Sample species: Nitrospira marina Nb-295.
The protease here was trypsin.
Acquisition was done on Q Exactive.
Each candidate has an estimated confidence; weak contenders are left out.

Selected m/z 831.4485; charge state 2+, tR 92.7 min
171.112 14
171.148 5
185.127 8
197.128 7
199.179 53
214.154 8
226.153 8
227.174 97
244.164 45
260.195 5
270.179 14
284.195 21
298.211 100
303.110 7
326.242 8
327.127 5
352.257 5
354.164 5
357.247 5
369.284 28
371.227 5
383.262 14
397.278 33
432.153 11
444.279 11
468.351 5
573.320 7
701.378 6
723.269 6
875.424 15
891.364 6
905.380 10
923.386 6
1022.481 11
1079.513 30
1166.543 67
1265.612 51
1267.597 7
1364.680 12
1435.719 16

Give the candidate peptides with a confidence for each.
LIAVVSGFC(+71.04)QESLPK (strong, 90%)

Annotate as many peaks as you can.
171.112 [int(AV)], 185.127 [int(IA)], 199.179 [a2], 226.153 [y2-18], 227.174 [b2], 244.164 [y2], 270.179 [int(AVV)], 284.195 [int(IAV)], 298.211 [b3], 303.110 [int(C(+71.04)Q)], 357.247 [y3], 369.284 [a4], 383.262 [int(IAVV)], 397.278 [b4], 432.153 [int(C(+71.04)QE)], 444.279 [y4], 573.320 [y5], 701.378 [y6], 875.424 [y7], 1022.481 [y8], 1079.513 [y9], 1166.543 [y10], 1265.612 [y11], 1364.680 [y12], 1435.719 [y13]

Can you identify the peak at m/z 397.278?
m/z 397.278 = b4; the first 4 residues (LIAV), charge 1+.

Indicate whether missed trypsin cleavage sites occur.
None were missed.